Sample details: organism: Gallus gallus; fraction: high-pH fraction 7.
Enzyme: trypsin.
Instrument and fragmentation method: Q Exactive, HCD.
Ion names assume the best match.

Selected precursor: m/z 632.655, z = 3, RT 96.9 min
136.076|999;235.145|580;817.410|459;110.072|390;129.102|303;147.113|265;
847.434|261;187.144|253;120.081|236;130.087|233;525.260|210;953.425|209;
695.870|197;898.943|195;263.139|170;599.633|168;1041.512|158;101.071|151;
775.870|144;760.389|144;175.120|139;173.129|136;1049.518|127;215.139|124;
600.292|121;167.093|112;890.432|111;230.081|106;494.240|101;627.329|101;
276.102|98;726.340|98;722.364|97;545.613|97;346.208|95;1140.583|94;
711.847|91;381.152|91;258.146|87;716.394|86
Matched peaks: 101.071 (Q immonium), 110.072 (H immonium), 129.102 (y1-H2O), 130.087 (y1-NH3), 136.076 (Y immonium), 147.113 (y1), 235.145 (a2), 258.146 (y2-NH3), 263.139 (b2), 346.208 (y3), 381.152 (int NEH), 525.260 (b8^2), 599.633 (y14^3), 695.870 (y11^2), 711.847 (b11^2), 716.394 (y6), 760.389 (y12^2), 775.870 (b12^2), 817.410 (y13^2), 847.434 (y7), 890.432 (y14-NH3^2), 898.943 (y14^2), 1041.512 (y8), 1049.518 (b8), 1140.583 (y9)
Possible sequences:
1. VYNEHLVH[Carbamidomethyl]MIEQAQK: 0.90
Modified residues: carbamidomethylation on H8
Chemical formula: C83H130N24O25S
Calculated mass: 1894.9360 Da
Matched intensity: 74%
Protein match: Pre-mRNA-splicing factor SPF27 (BCAS2, A0A8V1A7U7)
Protein positions: 227-241
Protein's organism: Gallus gallus
Precursor neutral mass: 1894.943 Da
Order taken from the database: H5-L6, I10-E11, A13-Q14